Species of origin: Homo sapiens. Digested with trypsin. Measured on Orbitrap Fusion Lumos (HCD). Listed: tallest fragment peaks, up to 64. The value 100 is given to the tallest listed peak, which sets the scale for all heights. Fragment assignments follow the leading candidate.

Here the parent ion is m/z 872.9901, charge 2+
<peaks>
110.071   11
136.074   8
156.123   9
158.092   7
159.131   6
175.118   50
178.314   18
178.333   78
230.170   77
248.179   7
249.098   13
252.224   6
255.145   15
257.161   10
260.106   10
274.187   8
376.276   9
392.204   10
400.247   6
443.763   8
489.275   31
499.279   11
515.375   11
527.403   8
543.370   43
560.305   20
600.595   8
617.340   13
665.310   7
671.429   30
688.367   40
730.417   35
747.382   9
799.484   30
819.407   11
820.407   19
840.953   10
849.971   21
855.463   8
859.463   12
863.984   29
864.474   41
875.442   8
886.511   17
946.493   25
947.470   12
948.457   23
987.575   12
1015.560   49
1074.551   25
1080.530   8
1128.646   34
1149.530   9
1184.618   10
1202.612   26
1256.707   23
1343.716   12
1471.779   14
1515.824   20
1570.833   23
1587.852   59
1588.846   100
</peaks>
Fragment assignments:
  175.118 y1
  274.187 y2
  489.275 y4
  617.340 y5
  730.417 y6
  859.463 y7
  946.493 y8
  1074.551 y9
  1202.612 y10
  543.370 b2
  671.429 b3
  799.484 b4
  886.511 b5
  1015.560 b6
  1128.646 b7
  1256.707 b8
  1343.716 b9
  1471.779 b10
  158.092 y1-NH3
  257.161 y2-NH3
  499.279 b6-H2O++
  515.375 a2
  863.984 precursor-H2O++
  864.474 precursor-NH3++
  230.170 tag ion
Proposed sequence: (tmt)-LK(lac)QQSELQSQVR
Confidence: favoured